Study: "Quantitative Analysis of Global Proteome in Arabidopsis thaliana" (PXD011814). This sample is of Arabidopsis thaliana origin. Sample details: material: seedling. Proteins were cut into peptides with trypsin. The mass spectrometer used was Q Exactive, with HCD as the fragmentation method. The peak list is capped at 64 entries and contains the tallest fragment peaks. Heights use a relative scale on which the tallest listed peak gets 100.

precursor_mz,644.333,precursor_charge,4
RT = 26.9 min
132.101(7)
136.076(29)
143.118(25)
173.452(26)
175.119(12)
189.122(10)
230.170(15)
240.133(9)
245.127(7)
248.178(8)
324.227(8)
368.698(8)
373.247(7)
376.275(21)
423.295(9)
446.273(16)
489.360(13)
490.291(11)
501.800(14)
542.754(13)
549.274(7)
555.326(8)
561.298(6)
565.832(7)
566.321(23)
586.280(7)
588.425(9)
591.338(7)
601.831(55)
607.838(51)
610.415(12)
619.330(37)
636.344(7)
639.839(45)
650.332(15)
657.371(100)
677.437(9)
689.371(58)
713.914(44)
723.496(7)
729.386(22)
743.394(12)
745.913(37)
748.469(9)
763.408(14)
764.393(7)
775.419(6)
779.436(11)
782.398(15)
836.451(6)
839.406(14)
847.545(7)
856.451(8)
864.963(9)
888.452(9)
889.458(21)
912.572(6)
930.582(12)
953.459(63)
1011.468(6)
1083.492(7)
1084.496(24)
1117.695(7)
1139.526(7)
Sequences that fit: {"(+229.16)-LM(+15.99)EYGNMLVM(+15.99)EQENVK(+229.16)R": 0.99}
Modifications: a TMT 6/10/11-plex tag on the N-terminus, oxidation on M2, oxidation on M10 and a TMT 6/10/11-plex tag on K16; Elemental formula: C104[13C]8H186N26[15N]2O34S3; Backbone bonds with an ion: 12 of 16; Neutral mass: 2573.303 Da; Residues whose order the peaks leave open: L1-M2, Q12-E13, N14-K16
Fragment assignments:
| m/z | ion |
|---|---|
| 136.076 | imm. Y |
| 175.119 | y_1 |
| 230.170 | whole tag |
| 373.247 | y_4^2 |
| 490.291 | b_2 |
| 501.800 | y_6^2 |
| 566.321 | y_7^2 |
| 591.338 | a_3 |
| 607.838 | y_8-64^2 |
| 619.330 | b_3 |
| 639.839 | y_8^2 |
| 657.371 | y_9-64^2 |
| 689.371 | y_9^2 |
| 713.914 | y_10-64^2 |
| 745.913 | y_10^2 |
| 764.393 | b_4-18 |
| 775.419 | b_5-64 |
| 782.398 | b_4 |
| 839.406 | b_5 |
| 888.452 | y_13-17^2 |
| 889.458 | b_6-64 |
| 953.459 | b_6 |
| 1084.496 | b_7 |